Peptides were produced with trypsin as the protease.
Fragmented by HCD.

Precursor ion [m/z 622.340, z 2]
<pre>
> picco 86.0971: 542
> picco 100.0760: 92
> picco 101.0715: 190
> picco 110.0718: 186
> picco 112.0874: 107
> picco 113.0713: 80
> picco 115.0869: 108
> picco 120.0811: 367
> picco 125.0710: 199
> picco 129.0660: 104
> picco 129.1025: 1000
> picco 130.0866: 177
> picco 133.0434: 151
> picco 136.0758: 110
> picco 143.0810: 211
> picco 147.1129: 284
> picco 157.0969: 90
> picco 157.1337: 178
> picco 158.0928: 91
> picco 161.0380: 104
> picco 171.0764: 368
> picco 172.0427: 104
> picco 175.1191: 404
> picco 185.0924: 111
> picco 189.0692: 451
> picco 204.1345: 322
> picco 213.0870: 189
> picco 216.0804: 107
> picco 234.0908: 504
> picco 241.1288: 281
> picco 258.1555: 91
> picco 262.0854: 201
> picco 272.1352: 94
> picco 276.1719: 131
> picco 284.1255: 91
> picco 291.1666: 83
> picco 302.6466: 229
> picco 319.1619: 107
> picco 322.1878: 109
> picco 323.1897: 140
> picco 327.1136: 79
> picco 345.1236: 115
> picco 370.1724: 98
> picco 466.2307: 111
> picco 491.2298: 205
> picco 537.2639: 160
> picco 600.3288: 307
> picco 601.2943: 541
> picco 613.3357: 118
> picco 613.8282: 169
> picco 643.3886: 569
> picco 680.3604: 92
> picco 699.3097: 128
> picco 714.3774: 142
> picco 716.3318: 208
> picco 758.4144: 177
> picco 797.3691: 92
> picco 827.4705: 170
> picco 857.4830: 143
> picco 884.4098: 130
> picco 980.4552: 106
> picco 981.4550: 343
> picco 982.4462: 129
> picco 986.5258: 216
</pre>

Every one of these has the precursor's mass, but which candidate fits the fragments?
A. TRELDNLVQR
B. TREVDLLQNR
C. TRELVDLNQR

B
Matches (b and y ions) = 4 for A, 8 for B and 6 for C.

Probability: 99%
Interpreted peaks:
ion	m/z
y1 +R	175.1191
y5	643.3886
y6 +D	758.4144
y7 +V	857.4830
y8 +E	986.5258
b2 +TR	258.1555
b5 +EVD	601.2943
b6 +L	714.3774
y1-NH3	158.0928
y2-NH3	272.1352
b2-NH3	241.1288
b3-NH3	370.1724
precursor-H2O^2+	613.3357
precursor-NH3^2+	613.8282
imm L/I	86.0971
imm Q	101.0715
imm R-NH3	112.0874